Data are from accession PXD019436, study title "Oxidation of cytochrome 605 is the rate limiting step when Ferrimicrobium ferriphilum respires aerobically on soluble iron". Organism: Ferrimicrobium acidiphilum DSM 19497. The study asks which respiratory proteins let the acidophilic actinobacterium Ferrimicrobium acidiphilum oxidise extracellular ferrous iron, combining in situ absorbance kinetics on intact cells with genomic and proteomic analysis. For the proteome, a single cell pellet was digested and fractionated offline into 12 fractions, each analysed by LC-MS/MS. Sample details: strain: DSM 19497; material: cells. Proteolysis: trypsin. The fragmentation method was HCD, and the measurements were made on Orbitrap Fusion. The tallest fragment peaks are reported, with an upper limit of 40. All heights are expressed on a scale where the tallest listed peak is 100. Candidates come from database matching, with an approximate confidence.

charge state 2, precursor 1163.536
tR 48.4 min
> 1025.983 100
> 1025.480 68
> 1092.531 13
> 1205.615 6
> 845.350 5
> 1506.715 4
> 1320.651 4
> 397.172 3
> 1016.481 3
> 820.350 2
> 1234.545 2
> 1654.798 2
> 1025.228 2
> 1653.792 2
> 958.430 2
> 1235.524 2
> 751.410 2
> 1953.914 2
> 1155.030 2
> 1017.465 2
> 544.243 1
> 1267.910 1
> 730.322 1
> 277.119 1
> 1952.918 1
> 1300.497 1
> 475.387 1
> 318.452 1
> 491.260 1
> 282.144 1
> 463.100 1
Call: FEPPSDFWDLPEDFISTQR
How sure: 99%
Other candidates: -
Mods: none
Molecular formula: C108H148N24O34
Calculated monoisotopic mass: 2325.0590 Da
Explained intensity: 92%
Backbone bonds with an ion: 9 of 18
Protein match: p-aminobenzoate N-oxygenase AurF (FEAC_14740, A0A0D8FUP8)
Position in protein: 257-275
Taxon: Ferrimicrobium acidiphilum
Precursor neutral mass: 2325.057 Da
Fragment ions:
m/z 491.260: y4
m/z 751.410: y6
m/z 1092.531: y9
m/z 1205.615: y10
m/z 1320.651: y11
m/z 1506.715: y12
m/z 1653.792: y13
m/z 1952.918: y16
m/z 1025.480: y17++
m/z 277.119: b2
m/z 820.350: b7
m/z 1234.545: b10
m/z 1016.481: y17-H2O++
m/z 1155.030: prec-NH3++
m/z 282.144: PPS internal
m/z 397.172: PPSD internal
m/z 544.243: PPSDF internal
m/z 730.322: PPSDFW internal
m/z 1025.983: y17++ M+1
m/z 1654.798: y13 M+1
m/z 1953.914: y16 M+1